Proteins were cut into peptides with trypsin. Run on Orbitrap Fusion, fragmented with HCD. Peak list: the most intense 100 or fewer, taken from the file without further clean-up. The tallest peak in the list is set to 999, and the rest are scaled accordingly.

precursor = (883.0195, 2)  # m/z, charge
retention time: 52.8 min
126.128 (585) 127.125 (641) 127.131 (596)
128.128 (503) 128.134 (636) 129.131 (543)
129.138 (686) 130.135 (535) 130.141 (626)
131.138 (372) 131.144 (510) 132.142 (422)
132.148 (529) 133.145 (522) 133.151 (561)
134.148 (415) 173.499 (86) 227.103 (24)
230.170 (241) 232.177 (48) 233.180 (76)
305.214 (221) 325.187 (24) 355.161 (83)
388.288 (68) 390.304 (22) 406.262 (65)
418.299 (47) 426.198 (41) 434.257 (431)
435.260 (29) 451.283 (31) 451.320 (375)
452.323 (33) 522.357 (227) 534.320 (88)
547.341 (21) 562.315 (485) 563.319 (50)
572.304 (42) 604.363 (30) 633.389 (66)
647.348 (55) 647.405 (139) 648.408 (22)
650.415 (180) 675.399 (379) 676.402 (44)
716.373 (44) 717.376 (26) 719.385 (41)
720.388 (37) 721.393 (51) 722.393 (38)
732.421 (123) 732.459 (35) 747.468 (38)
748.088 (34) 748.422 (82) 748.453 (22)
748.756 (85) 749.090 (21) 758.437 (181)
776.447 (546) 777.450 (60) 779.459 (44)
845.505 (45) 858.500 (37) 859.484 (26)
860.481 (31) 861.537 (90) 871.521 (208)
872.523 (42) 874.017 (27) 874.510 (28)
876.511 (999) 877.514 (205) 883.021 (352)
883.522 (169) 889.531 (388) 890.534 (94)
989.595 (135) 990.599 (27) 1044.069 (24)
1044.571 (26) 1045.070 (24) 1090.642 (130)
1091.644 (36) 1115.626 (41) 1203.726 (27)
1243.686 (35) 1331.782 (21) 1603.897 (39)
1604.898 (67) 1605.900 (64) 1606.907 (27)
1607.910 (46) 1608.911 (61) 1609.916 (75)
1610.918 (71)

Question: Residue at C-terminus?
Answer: Lysine [K].

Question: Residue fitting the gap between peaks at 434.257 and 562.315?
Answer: For a gap of 128.058, the match is glutamine (Q), with residue mass 128.059.

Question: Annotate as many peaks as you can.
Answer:
mz,ion
451.320,y1
522.357,y2
650.415,y3
779.459,y4
876.511,y5
989.595,y6
1090.642,y7
1203.726,y8
1331.782,y9
434.257,b1
562.315,b2
675.399,b3
776.447,b4
889.531,b5
1115.626,b7
1243.686,b8
633.389,y3-NH3
858.500,y5-H2O
859.484,y5-NH3
758.437,b4-H2O
871.521,b5-H2O
406.262,a1
534.320,a2
647.405,a3
748.453,a4
861.537,a5
874.017,prec-H2O^2+
883.021,prec^2+
227.103,int(PE)
355.161,int(PEQ)
426.198,int(PEQA)
305.214,tag ion
126.128,reporter
127.125,reporter
127.131,reporter
128.128,reporter
128.134,reporter
129.131,reporter
129.138,reporter
130.135,reporter
130.141,reporter
131.138,reporter
131.144,reporter
132.142,reporter
132.148,reporter
133.145,reporter
133.151,reporter
134.148,reporter
435.260,b1 isotope
452.323,y1 isotope
563.319,b2 isotope
648.408,a3 isotope
676.402,b3 isotope
777.450,b4 isotope
872.523,b5-H2O isotope
877.514,y5 isotope
883.522,prec^2+ isotope
890.534,b5 isotope
990.599,y6 isotope
1091.644,y7 isotope

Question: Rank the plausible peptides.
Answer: [TMTpro]-EQITLPEQAK[TMTpro] (confident)